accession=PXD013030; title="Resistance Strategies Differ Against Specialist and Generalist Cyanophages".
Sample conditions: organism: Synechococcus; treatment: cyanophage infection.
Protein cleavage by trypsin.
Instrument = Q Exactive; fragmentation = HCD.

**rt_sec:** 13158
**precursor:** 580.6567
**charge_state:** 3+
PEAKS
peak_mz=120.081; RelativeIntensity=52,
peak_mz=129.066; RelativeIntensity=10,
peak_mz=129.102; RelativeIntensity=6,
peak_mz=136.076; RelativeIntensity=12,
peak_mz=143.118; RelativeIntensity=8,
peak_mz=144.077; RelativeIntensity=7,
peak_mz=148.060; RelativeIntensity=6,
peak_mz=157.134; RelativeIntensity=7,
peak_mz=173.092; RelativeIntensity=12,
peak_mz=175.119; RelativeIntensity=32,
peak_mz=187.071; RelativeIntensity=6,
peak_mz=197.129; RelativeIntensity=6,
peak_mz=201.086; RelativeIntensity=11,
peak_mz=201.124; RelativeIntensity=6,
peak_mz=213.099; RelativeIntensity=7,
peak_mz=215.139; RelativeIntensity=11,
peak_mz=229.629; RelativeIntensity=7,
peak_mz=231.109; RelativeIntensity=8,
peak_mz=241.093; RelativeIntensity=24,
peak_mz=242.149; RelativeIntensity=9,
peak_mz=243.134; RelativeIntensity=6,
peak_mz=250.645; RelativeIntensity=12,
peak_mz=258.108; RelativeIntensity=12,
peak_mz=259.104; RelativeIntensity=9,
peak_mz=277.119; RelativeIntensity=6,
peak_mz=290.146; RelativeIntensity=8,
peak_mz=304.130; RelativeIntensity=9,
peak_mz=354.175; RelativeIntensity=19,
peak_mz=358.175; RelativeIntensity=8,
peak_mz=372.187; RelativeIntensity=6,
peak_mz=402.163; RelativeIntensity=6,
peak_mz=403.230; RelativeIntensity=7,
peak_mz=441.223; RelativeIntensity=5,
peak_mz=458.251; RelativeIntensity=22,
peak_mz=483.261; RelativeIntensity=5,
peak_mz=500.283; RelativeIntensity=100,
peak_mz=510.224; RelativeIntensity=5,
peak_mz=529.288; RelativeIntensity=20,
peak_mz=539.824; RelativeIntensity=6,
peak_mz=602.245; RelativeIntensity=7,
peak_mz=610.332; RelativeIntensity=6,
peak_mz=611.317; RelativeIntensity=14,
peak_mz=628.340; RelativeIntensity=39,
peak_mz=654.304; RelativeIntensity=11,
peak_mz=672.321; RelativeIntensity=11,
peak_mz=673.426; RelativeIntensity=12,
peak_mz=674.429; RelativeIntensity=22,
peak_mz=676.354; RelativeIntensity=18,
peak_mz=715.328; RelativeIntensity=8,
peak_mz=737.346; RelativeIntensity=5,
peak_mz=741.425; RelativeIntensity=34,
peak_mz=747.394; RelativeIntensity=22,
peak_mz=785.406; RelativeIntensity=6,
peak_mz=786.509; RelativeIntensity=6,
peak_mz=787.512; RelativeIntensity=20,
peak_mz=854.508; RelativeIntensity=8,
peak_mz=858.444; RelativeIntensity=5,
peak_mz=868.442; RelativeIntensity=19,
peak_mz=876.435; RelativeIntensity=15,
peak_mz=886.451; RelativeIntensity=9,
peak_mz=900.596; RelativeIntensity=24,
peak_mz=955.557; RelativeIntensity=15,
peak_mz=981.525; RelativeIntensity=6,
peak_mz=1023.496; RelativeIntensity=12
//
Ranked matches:
* AGELETAITLLQPLDR - very strong, 99%
Modified residues: none; Precursor error: +1.0 ppm; Share of listed intensity explained: 47%; Cleavages seen: 11 of 15; Observed mass: 1738.948 Da; Residues the ladder does not order: A1-G2, L4-A7
Identified fragments: 175.12 y(1), 290.15 y(2), 403.23 y(3), 500.28 y(4), 250.65 y(4)²⁺, 628.34 y(5), 741.43 y(6), 854.51 y(7), 955.56 y(8), 129.07 b(2), 258.11 b(3), 672.32 b(7), 785.41 b(8), 886.45 b(9), 483.26 y(4)-NH3, 610.33 y(5)-H2O, 611.32 y(5)-NH3, 654.30 b(7)-H2O, 868.44 b(9)-H2O, 981.53 b(10)-H2O, 173.09 internal TA, 187.07 internal GE, 197.13 internal IT-H2O, 215.14 internal IT, 242.15 internal LQ, 243.13 internal EL
Probably co-isolated: AESDAQIFEAFAPWR, 3+, precursor 579.95. Ions: 201.09 b(2), 458.25 y(3), 529.29 y(4), 602.25 b(6), 676.35 y(5), 715.33 b(7), 747.39 y(6), 876.44 y(7)